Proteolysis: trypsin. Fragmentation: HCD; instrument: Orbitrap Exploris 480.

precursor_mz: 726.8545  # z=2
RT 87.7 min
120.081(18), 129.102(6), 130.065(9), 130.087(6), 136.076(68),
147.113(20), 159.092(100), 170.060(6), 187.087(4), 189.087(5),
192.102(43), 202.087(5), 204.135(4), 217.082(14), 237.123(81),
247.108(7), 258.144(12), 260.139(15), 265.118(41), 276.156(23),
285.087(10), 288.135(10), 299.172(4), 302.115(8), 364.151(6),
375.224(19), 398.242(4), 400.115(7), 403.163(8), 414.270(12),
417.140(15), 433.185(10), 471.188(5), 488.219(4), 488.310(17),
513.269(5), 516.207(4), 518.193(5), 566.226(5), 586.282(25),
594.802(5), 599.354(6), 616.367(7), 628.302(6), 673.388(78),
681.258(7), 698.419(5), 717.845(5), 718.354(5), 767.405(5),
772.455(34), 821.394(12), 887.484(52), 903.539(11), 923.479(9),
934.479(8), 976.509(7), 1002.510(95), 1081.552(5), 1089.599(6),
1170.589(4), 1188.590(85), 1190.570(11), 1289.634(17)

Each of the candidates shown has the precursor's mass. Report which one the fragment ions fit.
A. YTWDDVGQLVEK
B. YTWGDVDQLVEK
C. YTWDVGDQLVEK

A; YTWDDVGQLVEK. Matching the b and y ions to the spectrum gives 15 for A, 10 for B and 12 for C.

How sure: 99%
Marked peaks: imm(W) 159.09, y9 1002.51, y10 1188.59, a2 237.12, y6 673.39, imm(Y) 136.08, y8 887.48, b2 265.12, y7 772.46, y10-NH3^2 586.28, y2 276.16, y1 147.11, y3 375.22, y4 488.31, y11 1289.63, int. WDD 417.14, int. TW-CO 260.14, y2-H2O 258.14, b3-H2O 433.19, int. TW 288.14, int. WD 302.12, int. TWD 403.16, y5 616.37, b2-H2O 247.11, b5 681.26, y1-NH3 130.09, y1-H2O 129.10, y10^2 594.80, int. TWDD 518.19, precursor-H2O^2 717.85, b4 566.23, int. GQL 299.17, y10-H2O 1170.59, int. VGQL 398.24, int. WDDV 516.21